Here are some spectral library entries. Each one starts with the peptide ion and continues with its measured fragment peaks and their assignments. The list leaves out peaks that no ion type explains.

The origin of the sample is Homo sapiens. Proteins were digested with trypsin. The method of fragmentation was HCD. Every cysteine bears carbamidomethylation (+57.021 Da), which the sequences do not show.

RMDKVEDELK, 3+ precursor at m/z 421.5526
129.103 100 y1-H2O
130.087 61 y1-NH3
147.113 73 y1
242.187 6 y2-H2O
260.157 6 a2
260.197 47 y2
288.149 15 b2
356.108 10 int. EDE-H2O
371.230 13 y3-H2O
374.119 20 int. EDE
386.149 7 b3-NH3
389.241 10 y3
403.177 78 b3
504.268 27 y4
514.247 12 b4-NH3
531.272 74 b4
630.338 7 b5
633.310 61 y5
732.381 16 y6
759.385 12 b6
1003.452 8 b8
How sure: 99%

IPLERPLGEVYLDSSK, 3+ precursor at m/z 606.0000
129.102 18 y1-H2O
130.086 6 y1-NH3
136.076 18 immonium Y
147.113 14 y1
183.149 20 a2
211.144 16 b2
321.176 15 y3
436.203 9 y4
496.284 9 int. PLER
549.282 9 y5
568.304 100 y15+++
595.308 5 y11-H2O++
712.351 17 y6
746.885 27 y13++
803.425 51 y14++
843.439 6 y15-NH3++
851.953 70 y15++
How sure: 99%